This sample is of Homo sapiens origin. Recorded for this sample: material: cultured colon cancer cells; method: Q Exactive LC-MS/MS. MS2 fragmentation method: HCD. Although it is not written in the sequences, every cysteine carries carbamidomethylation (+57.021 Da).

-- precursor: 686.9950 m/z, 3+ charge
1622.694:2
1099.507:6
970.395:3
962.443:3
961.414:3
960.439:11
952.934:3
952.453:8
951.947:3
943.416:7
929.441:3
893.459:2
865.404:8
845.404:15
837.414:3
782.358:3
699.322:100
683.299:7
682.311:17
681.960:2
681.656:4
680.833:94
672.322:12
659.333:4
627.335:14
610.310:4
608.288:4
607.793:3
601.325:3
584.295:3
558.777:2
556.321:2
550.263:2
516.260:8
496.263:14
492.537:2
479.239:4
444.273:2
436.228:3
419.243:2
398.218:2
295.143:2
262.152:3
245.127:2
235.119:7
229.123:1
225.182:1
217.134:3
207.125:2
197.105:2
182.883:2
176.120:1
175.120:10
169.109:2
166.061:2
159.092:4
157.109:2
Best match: RGPSWDPFRDWYPHSR
ID confidence: 99%
Precursor error: +1.1 ppm
Protein match: Heat shock protein beta-1 (HSPB1, P04792)
Observed mass: 2057.963 Da
Residues the ladder does not order: G2-S4, P7-F8, P13-H14
Explained peaks: 157.11 y1-H2O, 159.09 immonium W, 175.12 y1, 197.11 b2-NH3, 207.13 internal PH-CO, 235.12 internal PH, 245.13 y2-NH3, 262.15 y2, 398.22 b4, 479.24 y4-NH3, 496.26 y4, 516.26 internal DPFR, 550.26 y8-NH3++, 558.78 y8++, 584.30 b5, 607.79 b10++, 659.33 y5, 672.32 y10-NH3++, 680.83 y10++, 699.32 b6, 782.36 b12++, 845.40 y6, 865.40 internal PFRDWY, 943.42 y7-NH3, 951.95 y15++, 960.44 y7, 1099.51 y8-NH3